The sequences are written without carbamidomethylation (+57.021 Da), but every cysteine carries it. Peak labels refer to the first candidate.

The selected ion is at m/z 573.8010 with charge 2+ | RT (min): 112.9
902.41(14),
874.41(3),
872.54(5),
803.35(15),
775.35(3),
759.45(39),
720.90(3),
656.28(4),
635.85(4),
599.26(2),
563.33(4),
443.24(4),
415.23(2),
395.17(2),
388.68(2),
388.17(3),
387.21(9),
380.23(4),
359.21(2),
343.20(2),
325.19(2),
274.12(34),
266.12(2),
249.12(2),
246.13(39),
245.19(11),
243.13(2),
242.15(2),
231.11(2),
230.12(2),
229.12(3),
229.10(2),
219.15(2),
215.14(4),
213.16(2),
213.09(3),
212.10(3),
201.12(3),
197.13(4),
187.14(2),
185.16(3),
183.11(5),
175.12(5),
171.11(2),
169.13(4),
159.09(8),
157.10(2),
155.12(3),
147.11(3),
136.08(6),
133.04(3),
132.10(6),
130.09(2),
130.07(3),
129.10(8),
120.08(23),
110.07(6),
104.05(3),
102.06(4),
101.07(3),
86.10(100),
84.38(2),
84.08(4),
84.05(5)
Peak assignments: 132.10 = y1 +L; 245.19 = y2 +I; 266.12 = b3 +GAH; 395.17 = b4 +E; 599.26 = b6 +GF; 656.28 = b7 +G; 803.35 = b8 +F; 902.41 = b9 +V; 101.07 = a2; 775.35 = a8; 185.16 = internal-VI-CO; 213.16 = internal-VI; 84.05 = imm(E-H2O); 86.10 = imm(L/I); 102.06 = imm(E); 110.07 = imm(H); 120.08 = imm(F)
Leading candidate: GAHEGFGFVIL [confident]
Calculated monoisotopic mass: 1145.5869 Da; Precursor mass error: +0.4 ppm; Share of listed intensity explained: 45%; Bond coverage: 7 of 10; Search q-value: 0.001; From protein: Uncharacterized protein (NEMVEDRAFT_v1g20232, A7S157); Location: 849-859; Observed mass: 1145.587 Da; Peptide ends: one end was not made by the enzyme

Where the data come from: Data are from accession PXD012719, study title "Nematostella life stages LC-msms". The sample under study is from Nematostella vectensis. Protein digestion was performed with trypsin. For these measurements the instrument was Q Exactive and fragmentation was done by HCD.